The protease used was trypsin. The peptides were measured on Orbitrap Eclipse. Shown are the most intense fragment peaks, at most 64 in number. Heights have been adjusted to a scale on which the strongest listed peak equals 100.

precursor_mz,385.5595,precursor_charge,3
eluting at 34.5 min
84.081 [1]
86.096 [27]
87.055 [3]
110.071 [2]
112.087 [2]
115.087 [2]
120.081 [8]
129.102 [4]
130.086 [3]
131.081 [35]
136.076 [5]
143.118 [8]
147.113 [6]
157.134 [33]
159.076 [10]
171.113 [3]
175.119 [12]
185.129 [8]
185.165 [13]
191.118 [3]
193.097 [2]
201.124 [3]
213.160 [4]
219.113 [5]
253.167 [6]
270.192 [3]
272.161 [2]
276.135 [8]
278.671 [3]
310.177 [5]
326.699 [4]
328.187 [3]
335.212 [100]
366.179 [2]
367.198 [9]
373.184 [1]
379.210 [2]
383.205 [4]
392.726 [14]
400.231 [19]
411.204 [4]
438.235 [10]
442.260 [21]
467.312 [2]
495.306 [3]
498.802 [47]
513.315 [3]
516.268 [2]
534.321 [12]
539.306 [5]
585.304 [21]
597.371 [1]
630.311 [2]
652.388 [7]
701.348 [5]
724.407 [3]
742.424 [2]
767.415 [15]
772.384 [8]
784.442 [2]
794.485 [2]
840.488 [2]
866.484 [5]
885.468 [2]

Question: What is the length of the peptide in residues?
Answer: It has 10 residues.

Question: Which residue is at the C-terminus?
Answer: Arginine, R.

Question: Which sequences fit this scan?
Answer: SALVDLRPQR, confident

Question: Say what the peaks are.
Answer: 86.096 = imm L/I, 112.087 = imm R-NH3, 131.081 = a2, 157.134 = int(AL-CO), 159.076 = b2, 175.119 = y1, 185.129 = int(AL), 185.165 = int(LV-CO), 213.160 = int(LV), 270.192 = int(LR), 272.161 = b3, 278.671 = y4++, 326.699 = y5-NH3++, 328.187 = int(LVD), 335.212 = y5++, 383.205 = y3-NH3, 392.726 = y6++, 400.231 = y3, 442.260 = y7++, 495.306 = int(LRPQ), 498.802 = y8++, 534.321 = y9++, 539.306 = y4-NH3, 652.388 = y5-NH3, 767.415 = y6-NH3, 784.442 = y6, 866.484 = y7-NH3

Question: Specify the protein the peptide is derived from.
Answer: Uncharacterized protein (TGME49_217680, S8EUV4), residues 354 to 363.

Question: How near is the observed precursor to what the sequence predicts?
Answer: Computed m/z 385.5595, giving -0.1 ppm error.